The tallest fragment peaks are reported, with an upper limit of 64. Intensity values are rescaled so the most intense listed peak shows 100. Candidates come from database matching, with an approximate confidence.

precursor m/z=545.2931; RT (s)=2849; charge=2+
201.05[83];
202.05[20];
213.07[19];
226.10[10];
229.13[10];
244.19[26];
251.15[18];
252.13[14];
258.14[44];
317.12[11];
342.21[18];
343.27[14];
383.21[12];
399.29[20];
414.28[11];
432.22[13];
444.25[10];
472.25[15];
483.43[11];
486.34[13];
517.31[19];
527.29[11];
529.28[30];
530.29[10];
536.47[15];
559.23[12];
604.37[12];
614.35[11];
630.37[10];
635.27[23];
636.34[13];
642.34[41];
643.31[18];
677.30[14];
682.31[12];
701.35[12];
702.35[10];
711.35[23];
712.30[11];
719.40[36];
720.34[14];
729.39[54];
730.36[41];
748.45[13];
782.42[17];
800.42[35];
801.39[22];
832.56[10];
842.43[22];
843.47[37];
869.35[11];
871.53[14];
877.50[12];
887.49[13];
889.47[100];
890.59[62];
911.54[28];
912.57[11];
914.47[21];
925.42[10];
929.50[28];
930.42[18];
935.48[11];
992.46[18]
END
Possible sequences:
* SLGLDKDLSAA, 99%
Molecular formula: C46H80N12O18 | Calculated mass: 1088.5714 Da | Bond coverage: 8 of 10 | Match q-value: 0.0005 | Residues whose order the peaks leave open: S1-L2
Ion assignments:
y6: 604.37
y7: 719.40
y8: 832.56
y9: 889.47
b2: 201.05
b3: 258.14
b5: 486.34
b6: 614.35
b7: 729.39
b8: 842.43
b9: 929.50
b7-H2O: 711.35
b9-H2O: 911.54
y7-H2O or a7: 701.35
parent-H2O 2+: 536.47
b7-H2O isotope: 712.30
y7 isotope: 720.34
y9 isotope: 890.59
b9-H2O isotope: 912.57
b9 isotope: 930.42

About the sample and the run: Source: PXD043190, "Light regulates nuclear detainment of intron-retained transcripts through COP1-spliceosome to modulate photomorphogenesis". Species sampled: Arabidopsis thaliana. Experimental condition: genotype: DCS6 overexpression (YFP tag); treatment: immunoprecipitation bait DCS6 (YFP tag). Enzymatic digestion was performed using trypsin. Measured on Orbitrap Fusion (HCD). Fragment tolerance: 0.5 m/z.